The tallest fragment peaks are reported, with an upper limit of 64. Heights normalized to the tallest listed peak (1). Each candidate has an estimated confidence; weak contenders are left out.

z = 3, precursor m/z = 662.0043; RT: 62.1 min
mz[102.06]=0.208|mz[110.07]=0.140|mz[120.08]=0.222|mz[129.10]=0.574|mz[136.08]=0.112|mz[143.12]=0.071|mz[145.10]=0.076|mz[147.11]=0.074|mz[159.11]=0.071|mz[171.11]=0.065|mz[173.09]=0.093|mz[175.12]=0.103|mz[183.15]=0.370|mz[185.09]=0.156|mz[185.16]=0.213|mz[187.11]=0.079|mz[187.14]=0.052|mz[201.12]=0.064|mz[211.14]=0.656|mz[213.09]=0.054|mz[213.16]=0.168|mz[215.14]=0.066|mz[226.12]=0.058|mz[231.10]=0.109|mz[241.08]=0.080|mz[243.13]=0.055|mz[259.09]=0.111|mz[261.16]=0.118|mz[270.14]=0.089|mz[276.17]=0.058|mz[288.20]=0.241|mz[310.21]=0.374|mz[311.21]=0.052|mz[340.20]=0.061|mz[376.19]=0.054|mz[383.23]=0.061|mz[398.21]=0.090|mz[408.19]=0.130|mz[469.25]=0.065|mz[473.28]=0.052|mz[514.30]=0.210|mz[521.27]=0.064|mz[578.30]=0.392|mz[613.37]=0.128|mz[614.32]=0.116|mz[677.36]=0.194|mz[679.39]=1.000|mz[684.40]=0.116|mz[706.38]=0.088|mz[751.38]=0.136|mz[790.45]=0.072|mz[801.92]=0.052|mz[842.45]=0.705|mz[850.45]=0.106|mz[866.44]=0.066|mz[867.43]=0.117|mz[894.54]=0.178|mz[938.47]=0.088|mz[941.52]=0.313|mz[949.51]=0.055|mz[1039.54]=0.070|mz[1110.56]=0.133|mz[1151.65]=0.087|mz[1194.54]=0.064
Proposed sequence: FKSETITEEELVGLM[+15.9949]NK
Match probability: 0.90
Modifications: oxidation on M15
Theoretical neutral mass: 1982.9871 Da
Cleavages seen: 9 of 16
What each peak is: {"147.11": "y1", "261.16": "y2", "408.19": "y3", "521.27": "y4", "578.30": "y5", "677.36": "y6", "790.45": "y7", "276.17": "b2", "706.38": "b6", "1194.54": "b10", "129.10": "y1-H2O", "514.30": "y5-CH4SO", "613.37": "y6-CH4SO", "102.06": "imm E", "120.08": "imm F"}

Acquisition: This sample is of Sus scrofa domesticus origin. The study asks how hormone treatment of primary porcine endometrial cells changes the protein cargo of their secreted extracellular vesicles and their effect on embryo attachment. Vesicles from untreated cells and from cells treated with diestrus-like estradiol plus progesterone were compared by proteomics, with three biological replicates per group. Sample conditions: strain: primary endometrial cells; material: extracellular vesicles from cell culture medium; medium: DMEM without fetal bovine serum. Digestion of the proteins employed trypsin. Instrument of acquisition: Q Exactive.